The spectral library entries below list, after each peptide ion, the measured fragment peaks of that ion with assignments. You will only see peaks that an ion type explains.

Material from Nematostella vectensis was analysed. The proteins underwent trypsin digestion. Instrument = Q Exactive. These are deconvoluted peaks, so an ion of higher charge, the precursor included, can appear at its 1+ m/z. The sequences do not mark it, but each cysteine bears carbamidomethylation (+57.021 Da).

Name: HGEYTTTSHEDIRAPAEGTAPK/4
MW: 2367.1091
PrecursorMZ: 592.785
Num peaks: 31
167.093 4 a2
195.087 17 b2
226.154 16 y2-18
244.165 68 y2
306.119 5 b3-18
315.203 4 y3
324.131 4 b3
487.193 9 b4
507.716 8 b9(2+)
570.225 9 b5-18
613.331 9 y12(2+)
620.745 5 b11-18(2+)
627.974 4 y18(3+)
632.618 8 b17(3+)
671.278 11 b6-18
708.994 3 b20(3+)
770.403 5 y8
772.323 4 b7-18
789.899 20 y15(2+)
877.367 8 b8
1018.458 10 b19-18(2+)
1110.627 100 y11
1143.469 8 b10
1258.493 66 b11
1354.696 31 y13
1491.746 46 y14
1679.838 15 y16
1952.873 30 b18
2035.904 57 b19-18
2053.924 26 b19
2231.051 12 y21
Chance of being right: 99%

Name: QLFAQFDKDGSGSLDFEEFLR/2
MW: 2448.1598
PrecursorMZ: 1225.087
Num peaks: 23
175.119 3 y1
214.155 2 a2
242.150 2 b2
347.171 2 FAQ internal
372.192 5 b3-17
389.215 5 b3
435.272 2 y3
443.231 6 b4-17
460.261 1 b4
564.313 6 y4
571.289 2 b5-17
693.353 1 y5
840.422 15 y6
955.451 2 y7
1076.504 3 b9-17
1104.523 9 y19(2+)
1212.584 4 y10
1356.638 10 y12
1471.690 3 y13
1599.755 12 y14
1861.843 2 y16
2060.957 8 y18
2449.164 100 precursor
Chance of being right: 99%

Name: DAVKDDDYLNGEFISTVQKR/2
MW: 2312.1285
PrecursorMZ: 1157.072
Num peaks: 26
175.119 4 y1
187.072 1 b2
431.273 3 y3
529.261 2 b5
631.390 2 y5
644.286 3 b6
718.418 6 y6
759.314 4 b7
831.505 2 y7
978.572 4 y8
1035.467 2 b9
1107.623 2 y9
1164.637 6 y10
1278.679 8 y11
1391.762 5 y12
1554.825 7 y13
1595.725 1 b14
1669.854 4 y14
1784.877 4 y15
1899.908 7 y16
2010.975 1 y17-17
2028.003 6 y17
2127.063 3 y18
2139.030 1 b19
2198.109 6 y19
2313.135 100 precursor
Chance of being right: 99%

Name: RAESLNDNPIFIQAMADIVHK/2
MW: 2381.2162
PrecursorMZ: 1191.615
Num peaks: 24
266.161 6 y2-18
284.171 10 y2
357.186 1 b3
383.239 4 y3
496.324 4 y4
682.387 1 y6
786.374 15 b7
884.451 2 y8
900.416 4 b8
1012.516 2 y9
1110.561 3 b10
1182.616 4 precursor-18(2+)
1257.625 6 b11
1272.676 3 y11
1370.708 5 b12
1482.792 2 y13
1498.761 2 b13
1569.798 4 b14
1596.866 3 y14
1886.911 7 b17
1999.959 1 b18
2099.073 4 b19
2236.114 8 b20
2382.221 100 precursor
Chance of being right: 99%

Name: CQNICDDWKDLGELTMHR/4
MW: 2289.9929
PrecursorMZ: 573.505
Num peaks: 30
159.092 15 immonium W
175.119 31 y1
200.139 20 NI-28 internal
201.124 11 DL-28 internal
215.139 5 LT internal
222.113 5 y3(2+)
228.134 6 NI internal
229.118 5 DL internal
272.069 11 b2-17
289.096 25 b2
295.151 6 y2-17
312.178 26 y2
386.113 5 b3-17
391.092 11 CDD internal
403.139 22 b3
414.236 5 KDLG internal
443.219 50 y3
488.230 5 a4
516.222 14 b4
536.262 5 y9(2+)
544.266 100 y4
600.316 8 y10(2+)
657.349 41 y5
693.357 7 y11(2+)
786.399 6 y6
808.382 5 y13(2+)
843.408 28 y7
1071.524 15 y9
1318.498 7 b10-17
1335.517 11 b10
Chance of being right: 99%